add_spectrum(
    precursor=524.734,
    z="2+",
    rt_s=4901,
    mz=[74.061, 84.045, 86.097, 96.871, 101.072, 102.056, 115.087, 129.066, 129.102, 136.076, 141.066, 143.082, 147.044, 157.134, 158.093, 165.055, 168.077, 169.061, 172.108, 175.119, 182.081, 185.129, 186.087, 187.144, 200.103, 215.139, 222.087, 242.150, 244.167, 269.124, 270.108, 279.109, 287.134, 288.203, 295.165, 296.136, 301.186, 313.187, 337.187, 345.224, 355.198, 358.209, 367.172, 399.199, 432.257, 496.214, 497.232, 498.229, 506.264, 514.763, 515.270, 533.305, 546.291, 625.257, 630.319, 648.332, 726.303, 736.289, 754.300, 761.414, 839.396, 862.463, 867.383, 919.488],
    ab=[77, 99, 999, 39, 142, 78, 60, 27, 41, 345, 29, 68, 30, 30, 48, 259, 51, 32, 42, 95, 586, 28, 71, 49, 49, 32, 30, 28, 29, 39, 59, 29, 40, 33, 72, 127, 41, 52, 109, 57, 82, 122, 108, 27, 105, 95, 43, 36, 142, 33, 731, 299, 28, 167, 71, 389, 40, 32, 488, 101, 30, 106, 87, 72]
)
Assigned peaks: y1 182.081 | y2 295.165 | b2 296.136 | b3 367.172 | b4 496.214 | b5 625.257 | b6 754.300 | b7 867.383 | b6-H2O 736.289 | a1 74.061 | a6 726.303 | Imm-E-H2O 84.045 | Imm-L/I 86.097 | Imm-E 102.056 | Imm-Y 136.076
Possible sequences: {"TH[Carbamidomethyl]AEEELY": "weak", "[Carbamidomethyl]-THAEEELY": "very weak"}
Positional isomers that this scan does not fully resolve.
Neutral mass: 1047.453 Da

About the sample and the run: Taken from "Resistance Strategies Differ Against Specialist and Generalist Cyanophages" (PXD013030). Conditions of this sample: organism: Synechococcus; treatment: cyanophage infection. Peptides were generated by digestion with trypsin. Instrument used: Q Exactive. Fragmentation used: HCD.